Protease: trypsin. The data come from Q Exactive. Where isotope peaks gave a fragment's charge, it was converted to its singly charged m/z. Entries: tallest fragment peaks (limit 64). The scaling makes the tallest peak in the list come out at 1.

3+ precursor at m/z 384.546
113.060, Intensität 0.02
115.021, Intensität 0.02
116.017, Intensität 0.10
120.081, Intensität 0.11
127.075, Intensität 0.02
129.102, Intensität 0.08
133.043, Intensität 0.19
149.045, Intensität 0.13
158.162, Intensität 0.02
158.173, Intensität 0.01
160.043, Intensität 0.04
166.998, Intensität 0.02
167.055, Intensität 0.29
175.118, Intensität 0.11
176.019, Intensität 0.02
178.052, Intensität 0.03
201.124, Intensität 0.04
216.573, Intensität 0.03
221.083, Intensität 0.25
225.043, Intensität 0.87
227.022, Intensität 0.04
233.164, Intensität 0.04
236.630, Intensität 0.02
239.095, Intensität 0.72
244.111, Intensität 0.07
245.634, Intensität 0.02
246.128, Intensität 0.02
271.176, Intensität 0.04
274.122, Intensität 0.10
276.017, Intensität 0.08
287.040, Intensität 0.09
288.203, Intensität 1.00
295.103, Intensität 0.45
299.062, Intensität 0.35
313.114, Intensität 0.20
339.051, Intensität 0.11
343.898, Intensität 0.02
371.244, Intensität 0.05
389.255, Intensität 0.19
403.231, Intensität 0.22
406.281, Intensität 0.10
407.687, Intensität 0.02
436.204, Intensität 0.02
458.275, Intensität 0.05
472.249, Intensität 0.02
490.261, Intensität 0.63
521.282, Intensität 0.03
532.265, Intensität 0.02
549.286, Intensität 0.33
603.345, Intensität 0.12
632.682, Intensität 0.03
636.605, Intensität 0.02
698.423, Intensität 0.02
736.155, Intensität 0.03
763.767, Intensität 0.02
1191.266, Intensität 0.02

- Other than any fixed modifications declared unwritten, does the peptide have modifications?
  Yes, the peptide has carbamidomethylation on C4.

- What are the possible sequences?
  1. KFIC[Carbamidomethyl]ISDLR, 99%

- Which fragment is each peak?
  120.081 is F immonium; 133.043 is C(cam) immonium; 175.118 is y1; 236.630 is y4-18(2+); 245.634 is y4(2+); 271.176 is y2-17; 288.203 is y2; 371.244 is b3-18; 389.255 is b3; 403.231 is y3; 472.249 is y4-18; 490.261 is y4; 549.286 is b4; 603.345 is y5

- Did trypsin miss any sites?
  After K1; 1 in total.

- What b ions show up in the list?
  b3 and b4.

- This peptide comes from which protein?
  Pre-mRNA-processing-splicing factor 8 (PRPF8, Q6P2Q9), residues 2113 to 2121.

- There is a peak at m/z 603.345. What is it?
  Peak m/z 603.345 -> y5: the last 5 residues (ISDLR), charge 1+.